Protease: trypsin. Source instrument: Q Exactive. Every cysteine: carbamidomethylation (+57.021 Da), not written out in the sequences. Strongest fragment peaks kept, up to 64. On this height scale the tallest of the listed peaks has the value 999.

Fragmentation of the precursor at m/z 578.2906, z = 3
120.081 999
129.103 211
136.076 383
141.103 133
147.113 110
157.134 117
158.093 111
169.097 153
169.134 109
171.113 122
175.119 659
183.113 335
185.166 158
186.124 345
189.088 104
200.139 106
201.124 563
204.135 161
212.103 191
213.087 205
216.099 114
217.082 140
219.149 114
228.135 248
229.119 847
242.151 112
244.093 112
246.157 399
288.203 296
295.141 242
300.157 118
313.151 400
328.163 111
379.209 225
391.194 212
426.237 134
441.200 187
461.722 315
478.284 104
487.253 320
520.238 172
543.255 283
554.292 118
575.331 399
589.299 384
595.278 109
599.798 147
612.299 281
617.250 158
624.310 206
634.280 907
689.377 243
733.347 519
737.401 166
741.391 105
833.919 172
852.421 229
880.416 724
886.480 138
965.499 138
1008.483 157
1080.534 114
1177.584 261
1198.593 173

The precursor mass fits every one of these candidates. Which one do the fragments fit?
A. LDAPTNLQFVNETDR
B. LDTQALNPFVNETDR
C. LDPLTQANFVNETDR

Option A. The counts of b and y ions that match are 10 for A, 7 for B and 7 for C.

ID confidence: 99%
Interpreted peaks: y1 175.119, y3 391.194, y4 520.238, y5 634.280, y6 733.347, y7 880.416, y8 1008.483, b2 229.119, b3 300.157, b6 612.299, y1-NH3 158.093, y5-NH3 617.250, b6-NH3 595.278, a2 201.124, int AP-CO 141.103, int AP 169.097, int TD-CO 189.088, int NL-CO 200.139, int TN 216.099, int TD 217.082, int NL 228.135, int LQ 242.151, int NE 244.093, int PTN-H2O 295.141, int PTN 313.151, int PTNL 426.237, int PTNLQ 554.292, imm F 120.081